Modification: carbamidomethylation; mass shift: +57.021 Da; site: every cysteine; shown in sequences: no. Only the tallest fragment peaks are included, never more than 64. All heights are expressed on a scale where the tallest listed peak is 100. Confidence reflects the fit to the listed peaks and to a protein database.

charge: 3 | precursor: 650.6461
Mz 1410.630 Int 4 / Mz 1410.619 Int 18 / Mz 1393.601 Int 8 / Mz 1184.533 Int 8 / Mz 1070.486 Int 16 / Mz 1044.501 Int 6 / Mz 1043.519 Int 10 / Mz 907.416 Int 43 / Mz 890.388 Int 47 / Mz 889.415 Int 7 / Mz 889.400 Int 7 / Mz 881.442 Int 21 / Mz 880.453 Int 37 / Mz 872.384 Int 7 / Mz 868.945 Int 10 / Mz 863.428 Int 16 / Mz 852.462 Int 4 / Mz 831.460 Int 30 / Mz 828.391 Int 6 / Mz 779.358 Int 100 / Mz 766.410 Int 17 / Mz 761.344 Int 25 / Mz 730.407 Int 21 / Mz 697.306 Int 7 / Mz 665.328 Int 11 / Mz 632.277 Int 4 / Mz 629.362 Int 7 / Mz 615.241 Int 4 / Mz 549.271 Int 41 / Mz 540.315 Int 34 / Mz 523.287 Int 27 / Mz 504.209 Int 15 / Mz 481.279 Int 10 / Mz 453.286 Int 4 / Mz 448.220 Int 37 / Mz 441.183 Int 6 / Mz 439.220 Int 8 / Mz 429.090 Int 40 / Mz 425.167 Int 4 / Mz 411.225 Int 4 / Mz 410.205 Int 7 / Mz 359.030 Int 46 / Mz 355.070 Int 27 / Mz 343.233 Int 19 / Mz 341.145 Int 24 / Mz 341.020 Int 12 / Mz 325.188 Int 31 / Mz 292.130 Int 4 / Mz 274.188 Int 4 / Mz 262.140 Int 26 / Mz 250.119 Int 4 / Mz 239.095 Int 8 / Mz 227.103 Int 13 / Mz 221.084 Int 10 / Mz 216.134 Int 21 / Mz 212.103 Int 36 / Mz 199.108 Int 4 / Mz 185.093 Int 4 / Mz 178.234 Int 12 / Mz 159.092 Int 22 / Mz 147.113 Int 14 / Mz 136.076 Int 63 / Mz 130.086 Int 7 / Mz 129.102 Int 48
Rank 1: SKPNLPENYQETTWDK
P(correct): 0.99
Mods: none
Chemical formula: C86H128N22O30
Theoretical neutral mass: 1948.9167 Da
Precursor error: -0.1 ppm
Protein match: Cullin-4A (LOC113502053, A0A7E5WGH3)
Residues: 84-99
Species: Trichoplusia ni
Measured neutral mass: 1948.916 Da
Order not shown by the fragments: S1-K2, P3-L5, P6-E7, E11-T12
Peak assignments: y1-H2O = 129.102 | y1-NH3 = 130.086 | Y immonium = 136.076 | y1 = 147.113 | W immonium = 159.092 | b2-NH3 = 199.108 | int. PN = 212.103 | b2 = 216.134 | int. PE = 227.103 | y2 = 262.140 | int. YQ = 292.130 | int. PNL = 325.188 | int. PEN = 341.145 | b4-NH3 = 410.205 | y3 = 448.220 | int. KPNL = 453.286 | int. PENY = 504.209 | b5-NH3 = 523.287 | b5 = 540.315 | y4 = 549.271 | int. PNLPEN = 665.328 | y11-NH3++ = 697.306 | y6-H2O = 761.344 | b7 = 766.410 | y6 = 779.358 | a8 = 852.462 | b8-NH3 = 863.428 | b8 = 880.453 | y7-H2O = 889.400 | y7-NH3 = 890.388 | y7 = 907.416 | b9 = 1043.519 | y8 = 1070.486 | y9 = 1184.533 | y11-NH3 = 1393.601 | y11 = 1410.619

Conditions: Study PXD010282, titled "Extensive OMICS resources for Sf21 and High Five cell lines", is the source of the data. The study covers Spodoptera frugiperda and Trichoplusia ni. The sample: strain: High Five; material: cells; extract: tryptic peptides, high pH reversed-phase prefractionated; method: MaxQuant Andromeda peak list, HCD FTMS. For digestion, trypsin was used. Fragments with a clear isotope pattern were recalculated as singly charged ions.